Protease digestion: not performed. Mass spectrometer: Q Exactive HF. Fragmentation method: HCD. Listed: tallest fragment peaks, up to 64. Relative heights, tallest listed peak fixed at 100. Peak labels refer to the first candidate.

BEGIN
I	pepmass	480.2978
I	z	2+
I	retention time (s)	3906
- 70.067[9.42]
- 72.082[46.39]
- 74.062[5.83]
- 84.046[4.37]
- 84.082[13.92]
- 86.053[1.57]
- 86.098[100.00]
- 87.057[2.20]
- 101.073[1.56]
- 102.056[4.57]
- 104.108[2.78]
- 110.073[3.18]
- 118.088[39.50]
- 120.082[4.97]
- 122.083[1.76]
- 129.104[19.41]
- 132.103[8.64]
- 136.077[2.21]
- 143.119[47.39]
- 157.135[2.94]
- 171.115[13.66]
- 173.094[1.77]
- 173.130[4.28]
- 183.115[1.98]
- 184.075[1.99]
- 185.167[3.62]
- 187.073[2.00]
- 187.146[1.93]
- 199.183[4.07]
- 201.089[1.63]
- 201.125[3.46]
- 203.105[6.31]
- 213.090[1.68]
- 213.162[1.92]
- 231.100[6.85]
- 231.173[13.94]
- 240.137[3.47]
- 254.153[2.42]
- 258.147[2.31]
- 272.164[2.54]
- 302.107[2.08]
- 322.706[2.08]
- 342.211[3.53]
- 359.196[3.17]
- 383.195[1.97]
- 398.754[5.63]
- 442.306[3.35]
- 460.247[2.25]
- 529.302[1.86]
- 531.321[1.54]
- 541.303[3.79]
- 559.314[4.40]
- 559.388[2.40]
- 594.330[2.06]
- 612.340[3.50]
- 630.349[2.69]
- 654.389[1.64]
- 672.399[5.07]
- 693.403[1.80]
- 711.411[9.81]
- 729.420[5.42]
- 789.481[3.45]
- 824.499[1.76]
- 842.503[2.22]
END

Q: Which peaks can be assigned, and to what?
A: 118.088 [y1], 231.173 [y2], 559.388 [y5], 789.481 [y7], 171.115 [b2], 272.164 [b3], 529.302 [b5], 630.349 [b6], 729.420 [b7], 842.503 [b8], 213.162 [y2-H2O], 254.153 [b3-H2O], 383.195 [b4-H2O], 612.340 [b6-H2O], 711.411 [b7-H2O], 824.499 [b8-H2O], 143.119 [a2], 173.130 [int(TV-CO)], 183.115 [int(TV-H2O)], 201.125 [int(TV)], 203.105 [int(TE-CO)], 213.090 [int(TE-H2O)], 231.100 [int(TE)], 240.137 [int(EK-H2O)], 258.147 [int(EK)], 359.196 [int(TEK)], 442.306 [int(KTVL)], 460.247 [int(TEKT)], 72.082 [imm. V], 74.062 [imm. T], 84.046 [imm. E-H2O], 84.082 [imm. K-NH3], 86.098 [imm. L/I], 102.056 [imm. E]

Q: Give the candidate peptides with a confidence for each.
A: GLTEKTVLV - confident, 98%

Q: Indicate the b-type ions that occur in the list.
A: b2, b3, b5, b6, b7 and b8.

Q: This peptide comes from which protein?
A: Chromosome-associated kinesin KIF4A (KIF4A, O95239), residues 175 to 183; number of other genes with the same peptide: 1.